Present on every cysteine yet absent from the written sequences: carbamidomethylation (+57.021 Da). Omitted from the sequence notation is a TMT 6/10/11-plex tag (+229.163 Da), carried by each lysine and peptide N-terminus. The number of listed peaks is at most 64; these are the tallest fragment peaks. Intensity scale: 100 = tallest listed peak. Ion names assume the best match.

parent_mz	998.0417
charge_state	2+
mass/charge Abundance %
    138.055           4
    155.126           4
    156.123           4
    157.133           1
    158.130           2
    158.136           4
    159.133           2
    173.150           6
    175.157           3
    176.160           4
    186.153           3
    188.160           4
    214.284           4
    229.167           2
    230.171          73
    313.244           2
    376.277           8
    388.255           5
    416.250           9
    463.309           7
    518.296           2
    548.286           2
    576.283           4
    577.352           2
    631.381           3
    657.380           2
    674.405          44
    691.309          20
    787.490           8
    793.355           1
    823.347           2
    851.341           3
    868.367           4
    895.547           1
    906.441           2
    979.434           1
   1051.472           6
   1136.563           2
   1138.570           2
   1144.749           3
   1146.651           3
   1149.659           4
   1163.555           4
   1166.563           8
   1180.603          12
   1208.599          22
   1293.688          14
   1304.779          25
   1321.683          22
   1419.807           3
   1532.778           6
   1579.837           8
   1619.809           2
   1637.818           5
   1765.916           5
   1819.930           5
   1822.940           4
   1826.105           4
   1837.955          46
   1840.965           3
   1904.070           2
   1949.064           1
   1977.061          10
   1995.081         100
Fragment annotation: y_1 +K (376.277), y_2 +S (463.309), y_3 +N (577.352), y_4 +P (674.405), y_5 +L (787.490), y_6 +K (1144.749), y_7 +C (1304.779), y_8 +D (1419.807), y_9 +C (1579.837), b_1 +W (416.250), b_2 +C (576.283), b_3 +D (691.309), b_4 +C (851.341), b_5 +K (1208.599), b_6 +L (1321.683), b_8 +PN (1532.778), b_9 +S (1619.809), y_4-NH3 (657.380), a_1 (388.255), a_2 (548.286), a_4 (823.347), a_5 (1180.603), a_6 (1293.688), prec (1995.081), int. CKL (631.381), int. CDCK (793.355), intact tag (230.171)
Best hit: WCDCKLPNSK
Confidence in the match: near certain, 99%
Modified residues: only the fixed ones
Intensity explained: 70%
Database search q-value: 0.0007
From protein: TAR DNA-binding protein 43 (TARDBP, Q13148)
Protein positions: 172-181
Species: Homo sapiens
Order not shown by the fragments: none

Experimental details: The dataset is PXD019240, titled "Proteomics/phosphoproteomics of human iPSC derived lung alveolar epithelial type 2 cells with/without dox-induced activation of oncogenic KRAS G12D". In terms of species, the sample is from Homo sapiens. Conditions of this sample: strain: iPSC line with NKX2-1 GFP and SFTPC tdTomato reporters; material: iPSC-derived alveolar epithelial type 2 cells; genotype: doxycycline-inducible KRAS G12D in AAVS1; extract: whole proteome; tmt mix: doxycycline vs vehicle. Digestion: trypsin. Measured on Q Exactive HF-X. Peaks come from MaxQuant's processed lists, in which most multiply charged fragments are given as 1+.